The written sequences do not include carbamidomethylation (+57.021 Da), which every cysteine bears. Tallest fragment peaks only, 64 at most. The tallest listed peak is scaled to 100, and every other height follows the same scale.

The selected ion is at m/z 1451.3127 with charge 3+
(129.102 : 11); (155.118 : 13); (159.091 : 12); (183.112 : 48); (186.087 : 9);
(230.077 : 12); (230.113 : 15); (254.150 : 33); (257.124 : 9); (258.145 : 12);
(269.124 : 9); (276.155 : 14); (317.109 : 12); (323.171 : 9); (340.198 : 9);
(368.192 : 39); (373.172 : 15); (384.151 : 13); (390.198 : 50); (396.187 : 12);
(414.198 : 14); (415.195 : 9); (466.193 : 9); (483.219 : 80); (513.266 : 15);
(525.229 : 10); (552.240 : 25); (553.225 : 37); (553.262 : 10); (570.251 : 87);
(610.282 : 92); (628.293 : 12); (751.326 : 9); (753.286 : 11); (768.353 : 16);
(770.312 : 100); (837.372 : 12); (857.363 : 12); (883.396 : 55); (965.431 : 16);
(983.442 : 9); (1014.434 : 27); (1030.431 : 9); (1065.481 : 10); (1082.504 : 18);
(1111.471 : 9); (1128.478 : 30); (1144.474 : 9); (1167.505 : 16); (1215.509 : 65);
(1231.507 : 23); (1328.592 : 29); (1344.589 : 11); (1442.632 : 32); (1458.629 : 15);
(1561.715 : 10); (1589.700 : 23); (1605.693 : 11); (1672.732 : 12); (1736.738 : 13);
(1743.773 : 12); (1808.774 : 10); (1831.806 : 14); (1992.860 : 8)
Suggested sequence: [Delta:H(2)C(2)]-VGANDSPTSQVDNDNKYWITQGQAM[Oxidation]FNLSNMLCGYNEK, probable
PTMs: an acetaldehyde adduct on the N-terminus and oxidation on M25; Calculated mass: 4350.9256 Da; Cleavages seen: 23 of 37; Taxon: Prevotella intermedia; Observed mass: 4350.916 Da
Interpreted peaks: {"y1-H2O": 129.102, "a2": 155.118, "imm W": 159.091, "b2": 183.112, "internal-AN": 186.087, "internal-ND": 230.077, "internal-TQ": 230.113, "b3": 254.150, "internal-GQA": 257.124, "y2-H2O": 258.145, "y2": 276.155, "internal-NDS": 317.109, "a4": 340.198, "b4": 368.192, "y3-NH3": 373.172, "y3": 390.198, "internal-PTSQ": 414.198, "internal-TQGQ": 415.195, "b5-NH3": 466.193, "b5": 483.219, "internal-PTSQV": 513.266, "b6-H2O": 552.240, "b6-NH3": 553.225, "y4": 553.262, "b6": 570.251, "y5": 610.282, "internal-PTSQVD": 628.293, "b8-NH3": 751.326, "y6-NH3": 753.286, "b8": 768.353, "y6": 770.312, "b9-H2O": 837.372, "y7": 883.396, "b10-H2O": 965.431, "b10": 983.442, "y8": 1014.434, "b11-NH3": 1065.481, "b11": 1082.504, "y9": 1128.478, "y10": 1215.509, "y11": 1328.592, "y12": 1442.632, "y13": 1589.700, "y14-CH4SO": 1672.732, "y14": 1736.738, "y15-CH4SO": 1743.773, "b17": 1831.806, "y17": 1992.860}

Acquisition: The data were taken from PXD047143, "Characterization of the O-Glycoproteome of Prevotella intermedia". The biological source of the sample is Prevotella intermedia ATCC 25611 = DSM 20706. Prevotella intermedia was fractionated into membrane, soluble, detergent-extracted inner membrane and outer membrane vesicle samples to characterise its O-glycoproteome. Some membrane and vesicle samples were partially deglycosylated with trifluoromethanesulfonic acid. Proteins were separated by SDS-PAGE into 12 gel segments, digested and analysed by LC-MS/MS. Experimental condition: strain: ATCC 25611. Cleaved with trypsin. Acquisition was done on Orbitrap Fusion Lumos.